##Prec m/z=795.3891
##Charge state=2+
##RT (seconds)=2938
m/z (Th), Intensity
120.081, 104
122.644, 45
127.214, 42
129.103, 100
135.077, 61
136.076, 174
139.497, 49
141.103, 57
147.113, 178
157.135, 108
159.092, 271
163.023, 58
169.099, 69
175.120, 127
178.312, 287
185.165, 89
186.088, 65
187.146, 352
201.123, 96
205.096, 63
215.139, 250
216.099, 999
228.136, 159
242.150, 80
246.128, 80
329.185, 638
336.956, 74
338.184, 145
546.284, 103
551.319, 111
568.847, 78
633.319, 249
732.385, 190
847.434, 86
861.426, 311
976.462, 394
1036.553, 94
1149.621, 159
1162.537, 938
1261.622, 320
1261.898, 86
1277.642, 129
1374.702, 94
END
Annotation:
mz,ion
216.099,b2
1162.537,y9
329.185,b3
976.462,y8
1261.622,y10
861.426,y7
159.092,imm(W)
633.319,y5
732.385,y6
228.136,internal NL
175.120,y1
546.284,y4
1374.702,y11
186.088,internal GQ
Best candidate: TNLVWDEVSGQWR (prob. 0.99)
Modified residues: none; Monoisotopic mass: 1588.7634 Da; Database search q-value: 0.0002; Order taken from the database: T1-N2, G10-W12

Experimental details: The proteins underwent trypsin digestion. Instrument used: Orbitrap Fusion Lumos. Fragmentation used: HCD.